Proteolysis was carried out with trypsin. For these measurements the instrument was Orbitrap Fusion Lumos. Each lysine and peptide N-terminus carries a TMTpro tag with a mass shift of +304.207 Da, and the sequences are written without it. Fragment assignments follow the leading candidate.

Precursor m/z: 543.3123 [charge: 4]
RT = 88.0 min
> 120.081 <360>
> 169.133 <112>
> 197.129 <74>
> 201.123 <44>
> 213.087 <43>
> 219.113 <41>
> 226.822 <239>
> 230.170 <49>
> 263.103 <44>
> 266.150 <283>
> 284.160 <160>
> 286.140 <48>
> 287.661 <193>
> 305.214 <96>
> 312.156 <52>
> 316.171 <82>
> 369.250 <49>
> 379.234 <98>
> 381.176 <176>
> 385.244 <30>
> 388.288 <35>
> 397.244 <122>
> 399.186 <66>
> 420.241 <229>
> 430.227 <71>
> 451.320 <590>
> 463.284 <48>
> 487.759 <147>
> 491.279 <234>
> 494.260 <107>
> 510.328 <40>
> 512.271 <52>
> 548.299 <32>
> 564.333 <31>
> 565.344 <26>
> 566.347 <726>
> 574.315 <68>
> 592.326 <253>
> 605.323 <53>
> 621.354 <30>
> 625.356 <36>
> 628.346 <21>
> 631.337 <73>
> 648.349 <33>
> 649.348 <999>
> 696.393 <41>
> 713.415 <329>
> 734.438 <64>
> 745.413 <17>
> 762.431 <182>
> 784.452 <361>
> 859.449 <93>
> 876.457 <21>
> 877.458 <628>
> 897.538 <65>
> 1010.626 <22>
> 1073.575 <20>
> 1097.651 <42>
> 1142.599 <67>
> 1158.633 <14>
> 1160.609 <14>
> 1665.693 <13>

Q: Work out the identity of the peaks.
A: y1 +K = 451.320; y2 +D = 566.347; y3 +F = 713.415; y4 +A = 784.452; y5 +I = 897.538; y6 +L = 1010.626; y7 +S = 1097.651; b1 +D = 420.241; b2 +A = 491.279; b3 +T = 592.326; b4 +G = 649.348; b5 +I = 762.431; b6 +D = 877.458; b8 +PV = 1073.575; b9 +S = 1160.609; y3-NH3 = 696.393; b3-H2O = 574.315; b4-H2O = 631.337; b6-H2O = 859.449; b9-H2O = 1142.599; a2 = 463.284; a3 = 564.333; a4 = 621.354; a5 = 734.438; int(PV-CO) = 169.133; int(PV) = 197.129; int(SL) = 201.123; int(DP) = 213.087; int(AF) = 219.113; int(FD) = 263.103; int(PVS-H2O) = 266.150; int(PVS) = 284.160; int(GID) = 286.140; int(DPV) = 312.156; int(SLIA) = 385.244; int(PVSL) = 397.244; int(DPVS) = 399.186; int(PVSLI) = 510.328; Imm-F = 120.081; cleaved tag = 305.214

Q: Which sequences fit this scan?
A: {"DATGIDPVSLIAFDK": "almost certain"}